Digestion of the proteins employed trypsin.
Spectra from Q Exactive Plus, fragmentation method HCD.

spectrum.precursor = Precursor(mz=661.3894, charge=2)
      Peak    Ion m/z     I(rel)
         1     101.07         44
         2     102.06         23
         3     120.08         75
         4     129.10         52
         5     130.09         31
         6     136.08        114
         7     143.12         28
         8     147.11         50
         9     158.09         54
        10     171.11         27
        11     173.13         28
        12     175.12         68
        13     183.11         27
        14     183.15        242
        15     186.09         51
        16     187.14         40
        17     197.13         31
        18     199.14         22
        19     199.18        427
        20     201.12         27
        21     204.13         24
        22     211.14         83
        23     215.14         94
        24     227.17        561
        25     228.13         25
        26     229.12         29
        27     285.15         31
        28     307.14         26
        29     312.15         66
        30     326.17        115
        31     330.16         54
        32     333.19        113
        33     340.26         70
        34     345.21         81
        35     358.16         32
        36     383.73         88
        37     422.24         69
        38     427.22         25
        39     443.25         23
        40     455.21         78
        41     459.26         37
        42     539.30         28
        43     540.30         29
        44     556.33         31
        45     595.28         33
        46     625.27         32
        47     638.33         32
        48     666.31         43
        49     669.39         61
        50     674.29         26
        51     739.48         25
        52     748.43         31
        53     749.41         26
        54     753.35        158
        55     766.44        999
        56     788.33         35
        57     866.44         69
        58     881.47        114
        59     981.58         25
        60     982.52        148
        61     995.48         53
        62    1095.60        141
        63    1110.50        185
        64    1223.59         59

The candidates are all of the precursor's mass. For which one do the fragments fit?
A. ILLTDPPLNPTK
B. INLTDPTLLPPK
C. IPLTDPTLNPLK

A, sequence ILLTDPPLNPTK. Ion matches (b and y): 12 for A, 3 for B and 4 for C.

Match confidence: almost certain, 99%
Peaks accounted for:
m/z 129.10: y1-H2O
m/z 130.09: y1-NH3
m/z 147.11: y1
m/z 183.15: internal-PL-CO
m/z 187.14: internal-LT-CO
m/z 197.13: internal-LT-H2O
m/z 199.18: a2
m/z 211.14: internal-PL
m/z 215.14: internal-LT
m/z 227.17: b2
m/z 228.13: internal-LN
m/z 312.15: internal-LTD-H2O
m/z 330.16: internal-LTD
m/z 340.26: b3
m/z 345.21: y3
m/z 383.73: y7 2+
m/z 422.24: internal-PPLN
m/z 427.22: internal-LTDP
m/z 443.25: internal-LLTD
m/z 459.26: y4
m/z 539.30: y10-H2O 2+
m/z 556.33: b5
m/z 669.39: y6
m/z 748.43: y7-H2O
m/z 749.41: y7-NH3
m/z 766.44: y7
m/z 881.47: y8
m/z 982.52: y9
m/z 1095.60: y10